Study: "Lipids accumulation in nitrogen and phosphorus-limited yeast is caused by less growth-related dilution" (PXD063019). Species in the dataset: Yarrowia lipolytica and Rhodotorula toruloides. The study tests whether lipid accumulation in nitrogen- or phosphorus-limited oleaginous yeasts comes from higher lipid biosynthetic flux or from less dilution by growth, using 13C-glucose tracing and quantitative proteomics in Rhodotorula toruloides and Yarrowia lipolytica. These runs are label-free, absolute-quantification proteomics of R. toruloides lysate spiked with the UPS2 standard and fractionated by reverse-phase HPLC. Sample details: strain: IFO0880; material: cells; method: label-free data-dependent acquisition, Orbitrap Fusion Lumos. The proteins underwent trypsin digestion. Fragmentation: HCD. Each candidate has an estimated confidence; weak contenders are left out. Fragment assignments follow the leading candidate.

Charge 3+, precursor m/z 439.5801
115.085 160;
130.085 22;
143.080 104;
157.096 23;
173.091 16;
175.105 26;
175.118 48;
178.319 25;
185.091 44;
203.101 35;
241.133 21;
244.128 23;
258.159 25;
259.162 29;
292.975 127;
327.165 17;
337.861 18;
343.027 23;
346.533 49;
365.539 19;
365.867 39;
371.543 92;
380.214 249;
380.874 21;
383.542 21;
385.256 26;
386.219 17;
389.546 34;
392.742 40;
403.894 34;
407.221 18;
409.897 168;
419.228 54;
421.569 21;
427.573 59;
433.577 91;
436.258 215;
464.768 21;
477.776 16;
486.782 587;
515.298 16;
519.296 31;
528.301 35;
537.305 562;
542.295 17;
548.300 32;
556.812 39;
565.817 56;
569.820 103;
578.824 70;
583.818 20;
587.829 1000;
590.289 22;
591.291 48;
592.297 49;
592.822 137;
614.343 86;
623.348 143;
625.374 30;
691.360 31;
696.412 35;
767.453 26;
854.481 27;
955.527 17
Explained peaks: y1 at 175.118; y3 at 385.256; y7^2+ at 392.742; y8^2+ at 436.258; y9^2+ at 486.782; y10^2+ at 537.305; y11^2+ at 587.829; y12^2+ at 623.348; b2 at 143.080; b3 at 244.128; y5-NH3 at 625.374; y6-NH3 at 696.412; y7-NH3 at 767.453; y8-NH3 at 854.481; y9-NH3 at 955.527; y9-H2O^2+ at 477.776; y10-H2O^2+ at 528.301; y11-H2O^2+ at 578.824; y12-H2O^2+ at 614.343; b4-H2O at 327.165; a2 at 115.085; precursor-H2O^3+ at 433.577; internal AT at 173.091; internal TT-CO at 175.105; internal TT-H2O at 185.091; internal TT at 203.101
Peptide: AATTTSAATRPLR
Conf.: 99%
Chemical formula: C54H97N19O19
Monoisotopic mass: 1315.7208 Da
Share of listed intensity explained: 66%
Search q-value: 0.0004
Order taken from the database: A7-R10, P11-L12